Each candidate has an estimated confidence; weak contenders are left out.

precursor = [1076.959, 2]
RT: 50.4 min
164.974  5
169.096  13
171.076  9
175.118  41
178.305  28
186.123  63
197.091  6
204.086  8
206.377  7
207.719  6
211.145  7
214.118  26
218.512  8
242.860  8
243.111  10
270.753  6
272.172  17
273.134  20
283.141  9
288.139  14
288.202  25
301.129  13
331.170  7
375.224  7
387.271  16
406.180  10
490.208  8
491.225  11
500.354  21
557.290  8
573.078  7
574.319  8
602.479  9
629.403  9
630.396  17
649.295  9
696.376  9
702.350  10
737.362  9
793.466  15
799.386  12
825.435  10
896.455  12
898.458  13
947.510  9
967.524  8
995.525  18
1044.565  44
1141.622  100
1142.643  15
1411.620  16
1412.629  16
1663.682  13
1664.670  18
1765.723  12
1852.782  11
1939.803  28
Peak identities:
y1 175.118
y2 288.202
y3 387.271
y4 500.354
y5 629.403
y14 1664.670
y15 1765.723
y16 1852.782
y17 1939.803
b2 214.118
b2-17 197.091
b3-18 283.141
a2 186.123
Top candidate: NVSSTCGYDSDECYELVLR, confident
Formula: C89H137N23O35S2; Order not fixed by the main ion series: N1-V2, C6-Y14

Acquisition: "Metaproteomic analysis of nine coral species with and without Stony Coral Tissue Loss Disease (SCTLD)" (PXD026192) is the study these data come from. The sample was digested using trypsin. Data acquired on Orbitrap Fusion Lumos.